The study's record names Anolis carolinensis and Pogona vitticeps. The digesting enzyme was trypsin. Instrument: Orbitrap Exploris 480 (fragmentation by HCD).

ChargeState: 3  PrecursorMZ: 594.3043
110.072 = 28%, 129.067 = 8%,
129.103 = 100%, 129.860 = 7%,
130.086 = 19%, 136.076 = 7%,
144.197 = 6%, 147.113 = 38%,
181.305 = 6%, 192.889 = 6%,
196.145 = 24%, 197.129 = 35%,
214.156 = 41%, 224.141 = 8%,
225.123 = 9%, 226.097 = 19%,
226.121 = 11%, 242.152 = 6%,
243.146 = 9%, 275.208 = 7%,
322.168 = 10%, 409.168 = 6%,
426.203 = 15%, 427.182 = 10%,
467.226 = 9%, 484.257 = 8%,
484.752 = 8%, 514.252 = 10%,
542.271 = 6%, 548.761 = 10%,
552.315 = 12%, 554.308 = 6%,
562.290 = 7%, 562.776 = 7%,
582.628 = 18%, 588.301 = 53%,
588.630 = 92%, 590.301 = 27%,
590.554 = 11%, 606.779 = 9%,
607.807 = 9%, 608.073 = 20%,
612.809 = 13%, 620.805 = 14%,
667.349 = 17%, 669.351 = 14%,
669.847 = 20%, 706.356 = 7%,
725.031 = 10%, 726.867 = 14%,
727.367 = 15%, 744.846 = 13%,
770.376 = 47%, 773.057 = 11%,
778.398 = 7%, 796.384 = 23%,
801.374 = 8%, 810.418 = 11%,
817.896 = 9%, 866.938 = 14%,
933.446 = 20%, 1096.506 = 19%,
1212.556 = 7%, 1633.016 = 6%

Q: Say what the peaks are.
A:
- y1-H2O, 129.103
- precursor-NH3^3, 588.630
- precursor-H2O^3, 588.301
- y12^2, 770.376
- a2, 214.156
- y1, 147.113
- immonium H, 110.072
- y6, 796.384
- y10^2 M+1, 669.847
- y7, 933.446
- y1-NH3, 130.086
- y8, 1096.506
- y5, 667.349
- b4-H2O, 426.203
- y11^2 M+1, 727.367
- y10^2, 669.351
- y11^2, 726.867
- b12-H2O^2, 744.846
- y9^2, 612.809
- y4, 552.315
- y8^2, 548.761
- b4-NH3, 427.182
- b2-NH3, 225.123
- internal NK, 243.146
- y7^2, 467.226
- b10-NH3^2, 606.779
- b13^2, 817.896
- b8-H2O^2, 484.257
- b2-H2O, 224.141
- b8-NH3^2, 484.752
- b10-NH3, 1212.556
- y2, 275.208
- immonium Y, 136.076
- b2, 242.152

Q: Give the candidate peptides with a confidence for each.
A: {"QLSDLKYHEDYNKK": "secure, 99%"}